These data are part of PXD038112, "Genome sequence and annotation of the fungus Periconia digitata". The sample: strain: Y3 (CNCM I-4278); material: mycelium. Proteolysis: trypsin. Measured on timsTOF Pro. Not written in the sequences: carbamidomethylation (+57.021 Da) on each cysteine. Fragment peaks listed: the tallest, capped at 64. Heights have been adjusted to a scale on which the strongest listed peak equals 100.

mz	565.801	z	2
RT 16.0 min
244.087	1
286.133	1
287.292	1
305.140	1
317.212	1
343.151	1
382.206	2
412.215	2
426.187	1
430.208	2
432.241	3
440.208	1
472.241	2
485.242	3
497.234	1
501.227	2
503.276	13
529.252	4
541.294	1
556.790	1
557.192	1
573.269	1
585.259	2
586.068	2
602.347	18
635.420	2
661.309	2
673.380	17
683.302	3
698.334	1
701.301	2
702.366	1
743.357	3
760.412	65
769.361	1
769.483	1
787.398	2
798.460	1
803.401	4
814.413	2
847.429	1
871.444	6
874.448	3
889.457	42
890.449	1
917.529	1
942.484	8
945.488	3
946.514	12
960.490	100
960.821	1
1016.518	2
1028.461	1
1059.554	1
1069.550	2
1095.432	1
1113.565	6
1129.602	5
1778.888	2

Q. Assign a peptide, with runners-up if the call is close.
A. AVAESAVADGIK (0.99)

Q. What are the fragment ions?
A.
* 317.212 = y_3
* 432.241 = y_4
* 440.208 = b_5-18
* 472.241 = y_10-17^2
* 503.276 = y_5
* 529.252 = b_6
* 556.790 = p-18^2
* 602.347 = y_6
* 673.380 = y_7
* 760.412 = y_8
* 871.444 = y_9-18
* 889.457 = y_9
* 942.484 = y_10-18
* 960.490 = y_10
* 1059.554 = y_11

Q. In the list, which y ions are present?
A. y3, y4, y5, y6, y7, y8, y9, y10 and y11.

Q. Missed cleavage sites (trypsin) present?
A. No missed cleavages.

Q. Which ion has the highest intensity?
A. m/z 960.490 is assigned as y_10, that is, the last 10 residues (AESAVADGIK), charge 1+.

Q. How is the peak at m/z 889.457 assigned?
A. m/z 889.457 represents y_9, namely the last 9 residues (ESAVADGIK), charge 1+.